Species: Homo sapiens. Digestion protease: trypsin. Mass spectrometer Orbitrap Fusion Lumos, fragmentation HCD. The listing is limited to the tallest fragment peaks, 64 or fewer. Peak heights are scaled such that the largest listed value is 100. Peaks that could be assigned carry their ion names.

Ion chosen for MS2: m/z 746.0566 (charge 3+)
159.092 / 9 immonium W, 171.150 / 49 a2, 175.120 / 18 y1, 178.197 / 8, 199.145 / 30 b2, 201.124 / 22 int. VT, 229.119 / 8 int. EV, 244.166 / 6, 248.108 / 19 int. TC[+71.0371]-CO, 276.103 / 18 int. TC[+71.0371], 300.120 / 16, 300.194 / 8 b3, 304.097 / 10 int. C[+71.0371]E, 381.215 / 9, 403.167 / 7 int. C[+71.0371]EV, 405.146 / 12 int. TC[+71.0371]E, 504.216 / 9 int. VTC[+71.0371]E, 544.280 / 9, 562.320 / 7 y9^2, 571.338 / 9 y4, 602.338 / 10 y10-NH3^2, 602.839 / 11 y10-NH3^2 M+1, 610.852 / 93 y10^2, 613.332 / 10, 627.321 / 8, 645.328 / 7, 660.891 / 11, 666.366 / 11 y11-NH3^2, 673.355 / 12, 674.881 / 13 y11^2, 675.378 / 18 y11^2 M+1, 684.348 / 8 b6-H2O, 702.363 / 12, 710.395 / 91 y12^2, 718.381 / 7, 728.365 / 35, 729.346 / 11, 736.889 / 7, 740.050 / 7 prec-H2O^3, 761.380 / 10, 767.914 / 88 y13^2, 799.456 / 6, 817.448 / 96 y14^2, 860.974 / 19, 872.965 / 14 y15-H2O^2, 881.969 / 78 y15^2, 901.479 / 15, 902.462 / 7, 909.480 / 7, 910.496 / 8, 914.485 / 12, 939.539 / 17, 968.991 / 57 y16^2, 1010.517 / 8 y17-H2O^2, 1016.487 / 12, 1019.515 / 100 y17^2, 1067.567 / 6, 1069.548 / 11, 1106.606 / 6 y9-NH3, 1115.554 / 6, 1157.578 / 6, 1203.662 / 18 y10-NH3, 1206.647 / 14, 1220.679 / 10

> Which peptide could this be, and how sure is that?
VVTC[+71.0371]EVDAQPPELGRPLWR (90%)

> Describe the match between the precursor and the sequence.
The calculated m/z is 746.0563, so the error is +0.4 ppm.

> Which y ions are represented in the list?
y1, y4, y9, y10, y11, y12, y13, y14, y15, y16 and y17.

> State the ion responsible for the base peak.
The signal at m/z 1019.515 is annotated y17^2: the last 17 residues (TCEVDAQPPELGRPLWR), charge 2+.